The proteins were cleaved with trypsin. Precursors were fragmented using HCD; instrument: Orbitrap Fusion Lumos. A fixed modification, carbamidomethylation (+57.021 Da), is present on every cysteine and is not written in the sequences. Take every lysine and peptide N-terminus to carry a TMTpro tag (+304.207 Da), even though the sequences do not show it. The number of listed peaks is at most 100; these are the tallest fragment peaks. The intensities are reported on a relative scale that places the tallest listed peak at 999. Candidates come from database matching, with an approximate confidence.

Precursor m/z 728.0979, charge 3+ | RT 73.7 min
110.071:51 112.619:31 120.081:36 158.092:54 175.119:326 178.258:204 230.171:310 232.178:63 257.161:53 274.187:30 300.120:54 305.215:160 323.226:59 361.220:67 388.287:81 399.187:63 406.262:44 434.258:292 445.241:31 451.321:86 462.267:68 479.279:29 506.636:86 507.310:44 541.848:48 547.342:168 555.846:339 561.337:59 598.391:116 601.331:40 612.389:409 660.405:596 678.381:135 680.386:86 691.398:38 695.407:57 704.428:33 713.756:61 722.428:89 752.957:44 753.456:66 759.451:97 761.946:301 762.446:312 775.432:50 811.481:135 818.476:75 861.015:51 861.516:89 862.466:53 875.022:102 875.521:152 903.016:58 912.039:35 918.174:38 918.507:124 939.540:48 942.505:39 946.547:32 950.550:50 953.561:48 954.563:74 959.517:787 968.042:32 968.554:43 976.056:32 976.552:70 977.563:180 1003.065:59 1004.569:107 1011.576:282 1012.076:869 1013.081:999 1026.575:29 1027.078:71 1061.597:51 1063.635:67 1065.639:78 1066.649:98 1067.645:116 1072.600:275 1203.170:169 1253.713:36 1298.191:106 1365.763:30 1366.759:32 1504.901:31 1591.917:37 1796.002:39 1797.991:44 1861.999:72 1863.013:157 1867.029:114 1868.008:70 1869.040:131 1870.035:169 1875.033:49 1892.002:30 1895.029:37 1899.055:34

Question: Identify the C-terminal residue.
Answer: Arginine, R.

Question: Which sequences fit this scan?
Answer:
* ELMKLPSDVVTSVR (0.99)

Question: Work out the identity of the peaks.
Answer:
* 175.12 = y1
* 274.19 = y2
* 361.22 = y3
* 462.27 = y4
* 561.34 = y5
* 660.41 = y6
* 775.43 = y7
* 862.47 = y8
* 959.52 = y9
* 1072.60 = y10
* 1504.90 = y11
* 752.96 = y11++
* 818.48 = y12++
* 875.02 = y13++
* 434.26 = b1
* 547.34 = b2
* 678.38 = b3
* 555.85 = b4++
* 612.39 = b5++
* 704.43 = b7++
* 761.95 = b8++
* 811.48 = b9++
* 861.02 = b10++
* 158.09 = y1-NH3
* 257.16 = y2-NH3
* 445.24 = y4-NH3
* 903.02 = b11-NH3++
* 946.55 = b12-NH3++
* 406.26 = a1
* 722.43 = precursor-NH3+++
* 300.12 = PSD internal
* 399.19 = PSDV internal
* 305.22 = cleaved tag
* 753.46 = y11++ iso1
* 762.45 = b8++ iso1
* 861.52 = b10++ iso1
* 875.52 = y13++ iso1

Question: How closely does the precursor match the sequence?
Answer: Taking 728.0969 as the calculated m/z, the error equals +1.4 ppm.